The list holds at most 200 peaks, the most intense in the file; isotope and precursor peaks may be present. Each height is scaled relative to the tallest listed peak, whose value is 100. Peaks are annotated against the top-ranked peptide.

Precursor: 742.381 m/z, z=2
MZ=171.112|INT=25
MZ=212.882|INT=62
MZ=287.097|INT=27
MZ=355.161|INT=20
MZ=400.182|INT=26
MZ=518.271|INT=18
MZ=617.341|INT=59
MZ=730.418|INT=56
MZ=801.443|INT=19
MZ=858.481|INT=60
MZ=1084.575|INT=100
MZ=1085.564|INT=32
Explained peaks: y5 (518.271); y6 +V (617.341); y7 +I (730.418); y8 +A (801.443); y9 +G (858.481); y11 +PE (1084.575); b2 +LG (171.112); b5 +GGD (400.182); internal-GGGD (287.097); internal-PEGA (355.161)
Assignment: LGGGDPEGAIVASQGR - fairly confident
Modifications: none
Calculated monoisotopic mass: 1482.7427 Da
Share of listed intensity explained: 81%
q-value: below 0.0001
Measured neutral mass: 1482.747 Da

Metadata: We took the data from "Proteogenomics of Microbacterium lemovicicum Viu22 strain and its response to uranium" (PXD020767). Origin (species): Microbacterium sp. LEw-1055. Recorded for this sample: strain: Viu22. Digestion was done with trypsin. Acquisition was done on Q Exactive HF.